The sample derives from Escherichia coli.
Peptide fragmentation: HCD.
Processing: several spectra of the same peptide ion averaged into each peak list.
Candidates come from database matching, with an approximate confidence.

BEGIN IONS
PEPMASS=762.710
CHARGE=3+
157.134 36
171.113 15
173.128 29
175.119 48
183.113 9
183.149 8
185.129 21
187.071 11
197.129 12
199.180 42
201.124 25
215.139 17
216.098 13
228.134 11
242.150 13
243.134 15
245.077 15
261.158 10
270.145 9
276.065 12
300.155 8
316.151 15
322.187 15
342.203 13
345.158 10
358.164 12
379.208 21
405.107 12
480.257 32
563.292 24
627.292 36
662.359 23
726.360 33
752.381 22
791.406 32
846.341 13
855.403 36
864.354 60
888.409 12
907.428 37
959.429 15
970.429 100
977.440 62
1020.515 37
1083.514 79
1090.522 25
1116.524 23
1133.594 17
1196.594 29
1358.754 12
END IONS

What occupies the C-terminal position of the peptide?
It is arginine (R).

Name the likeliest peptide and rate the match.
ALC[+57.0215]DEFGALLIIDEVM[+15.9949]TGFR
ID confidence: very high, 99%
Runners-up: none in contention

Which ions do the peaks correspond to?
175.119	y1
322.187	y2
379.208	y3
480.257	y4
627.292	y5
726.360	y6
855.403	y7
970.429	y8
1083.514	y9
1196.594	y10
185.129	b2
345.158	b3
864.354	b8
977.440	b9
1090.522	b10
563.292	y5-CH4SO
662.359	y6-CH4SO
791.406	y7-CH4SO
1358.754	y12-CH4SO
846.341	b8-H2O
959.429	b9-H2O
157.134	a2
242.150	internal-GAL
245.077	internal-DE
276.065	internal-C[+57.0215]D
342.203	internal-IID
358.164	internal-IDE
405.107	internal-C[+57.0215]DE

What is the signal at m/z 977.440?
m/z 977.440 is labelled b9, which refers to the first 9 residues (ALCDEFGAL), charge 1+.

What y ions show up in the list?
y1, y2, y3, y4, y5, y6, y7, y8, y9 and y10.